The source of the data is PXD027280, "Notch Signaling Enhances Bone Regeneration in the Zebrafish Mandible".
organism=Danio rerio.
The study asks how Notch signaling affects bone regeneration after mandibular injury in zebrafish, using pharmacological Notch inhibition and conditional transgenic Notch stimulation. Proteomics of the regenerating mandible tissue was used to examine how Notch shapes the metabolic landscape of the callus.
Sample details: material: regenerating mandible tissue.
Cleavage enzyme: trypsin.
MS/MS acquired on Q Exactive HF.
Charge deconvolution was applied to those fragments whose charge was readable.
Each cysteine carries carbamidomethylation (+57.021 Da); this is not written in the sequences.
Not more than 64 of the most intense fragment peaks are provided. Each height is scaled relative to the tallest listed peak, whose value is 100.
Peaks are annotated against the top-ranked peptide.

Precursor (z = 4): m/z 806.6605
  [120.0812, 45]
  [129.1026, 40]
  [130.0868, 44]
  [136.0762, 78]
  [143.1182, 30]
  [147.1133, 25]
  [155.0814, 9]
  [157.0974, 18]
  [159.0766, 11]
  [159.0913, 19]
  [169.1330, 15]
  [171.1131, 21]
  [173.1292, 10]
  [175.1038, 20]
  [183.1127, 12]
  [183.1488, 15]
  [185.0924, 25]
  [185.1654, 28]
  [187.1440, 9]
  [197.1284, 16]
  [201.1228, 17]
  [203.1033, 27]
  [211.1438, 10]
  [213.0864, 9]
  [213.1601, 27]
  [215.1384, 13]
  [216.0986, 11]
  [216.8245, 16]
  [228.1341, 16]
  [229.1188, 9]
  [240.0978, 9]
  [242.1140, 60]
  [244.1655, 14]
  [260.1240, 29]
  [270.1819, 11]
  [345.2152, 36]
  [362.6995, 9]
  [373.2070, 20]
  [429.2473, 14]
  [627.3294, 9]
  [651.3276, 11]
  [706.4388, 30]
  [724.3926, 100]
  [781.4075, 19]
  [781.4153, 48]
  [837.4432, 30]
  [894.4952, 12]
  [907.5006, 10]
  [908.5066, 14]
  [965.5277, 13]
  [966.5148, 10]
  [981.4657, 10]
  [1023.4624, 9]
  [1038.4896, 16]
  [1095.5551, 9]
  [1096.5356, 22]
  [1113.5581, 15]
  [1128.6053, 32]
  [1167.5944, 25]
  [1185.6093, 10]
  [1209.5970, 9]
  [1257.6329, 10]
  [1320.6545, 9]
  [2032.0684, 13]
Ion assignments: none
Assignment: no peptide assigned